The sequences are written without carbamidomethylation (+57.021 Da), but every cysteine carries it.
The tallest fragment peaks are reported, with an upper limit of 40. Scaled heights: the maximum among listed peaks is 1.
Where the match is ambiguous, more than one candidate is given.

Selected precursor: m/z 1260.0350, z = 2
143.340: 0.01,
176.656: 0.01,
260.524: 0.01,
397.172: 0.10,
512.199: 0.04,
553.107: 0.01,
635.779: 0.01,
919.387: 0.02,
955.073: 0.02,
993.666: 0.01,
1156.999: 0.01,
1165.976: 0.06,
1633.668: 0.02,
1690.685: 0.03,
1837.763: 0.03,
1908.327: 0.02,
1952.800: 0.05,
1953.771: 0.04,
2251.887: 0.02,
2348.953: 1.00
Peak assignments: no assignments
Rank 1: unknown
Neutral mass: 2518.055 Da

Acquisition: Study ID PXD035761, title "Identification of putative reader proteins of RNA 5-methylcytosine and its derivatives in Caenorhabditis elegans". Sample organism: Caenorhabditis elegans. Sample details: material: whole worm lysate, RNA bait pulldown; time: gravid adult; medium: NGM plates with E. coli HB101. Protease used: trypsin. The spectra were recorded on Q Exactive. Fragments with a clear isotope pattern were recalculated as singly charged ions.